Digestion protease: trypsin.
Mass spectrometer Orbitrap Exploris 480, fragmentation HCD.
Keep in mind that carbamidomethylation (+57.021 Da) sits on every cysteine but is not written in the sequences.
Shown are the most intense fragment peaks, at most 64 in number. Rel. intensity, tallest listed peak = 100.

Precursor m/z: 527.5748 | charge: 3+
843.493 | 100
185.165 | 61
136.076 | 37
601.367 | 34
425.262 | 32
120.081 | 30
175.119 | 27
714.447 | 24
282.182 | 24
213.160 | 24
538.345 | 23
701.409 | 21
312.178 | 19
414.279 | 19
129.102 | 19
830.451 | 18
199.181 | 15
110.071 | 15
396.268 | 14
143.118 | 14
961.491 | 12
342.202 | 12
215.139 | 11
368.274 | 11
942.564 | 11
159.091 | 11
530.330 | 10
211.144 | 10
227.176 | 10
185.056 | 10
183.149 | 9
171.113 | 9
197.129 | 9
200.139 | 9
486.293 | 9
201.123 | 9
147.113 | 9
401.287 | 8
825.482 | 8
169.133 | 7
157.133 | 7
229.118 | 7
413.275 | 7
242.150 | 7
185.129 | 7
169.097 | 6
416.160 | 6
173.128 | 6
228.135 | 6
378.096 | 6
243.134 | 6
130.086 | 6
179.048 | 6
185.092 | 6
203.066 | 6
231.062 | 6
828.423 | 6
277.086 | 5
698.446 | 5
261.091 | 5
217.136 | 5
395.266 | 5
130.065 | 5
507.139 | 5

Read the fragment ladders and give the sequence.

Neutral precursor mass: 1579.703 Da, from m/z 527.5748 at charge 3+.

y series, reading in from the C-terminus, initial value water plus a proton (19.018):
y1 175.119: +156.101 = R
y2 312.178: +137.059 = H
y3 425.262: +113.084 = L/I
y4 538.345: +113.083 = L/I
y5 701.409: +163.064 = Y
y6 830.451: +129.042 = E
y7 961.491: +131.040 = M
Subtract the last y ion from the whole peptide (MH+): 619.22 = residues left unassigned

b series, N-terminal end first, starting from the mass of a proton (1.007):
b2 231.062: +230.055 = a mass that would fit D + D
b3 378.096: +147.034 = M(+15.99)
b4 507.139: +129.043 = E

From b 507.139, y 961.491 and the neutral mass: 113.09 = L/I

These steps get as far as [gap 230.055]M(+15.99)ELMEYLLHR, leaving the gaps open. L stands for leucine or isoleucine, which have the same mass.

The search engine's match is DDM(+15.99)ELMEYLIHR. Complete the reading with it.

230.055: DD, 230.054 by calculation
The peptide's calculated mass is 1579.701 Da.

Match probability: 99%
Explained peaks: [(110.071, "imm. H"), (136.076, "imm. Y"), (175.119, "y1"), (203.066, "a2"), (231.062, "b2"), (312.178, "y2"), (378.096, "b3"), (425.262, "y3"), (507.139, "b4"), (538.345, "y4"), (701.409, "y5"), (830.451, "y6"), (961.491, "y7")]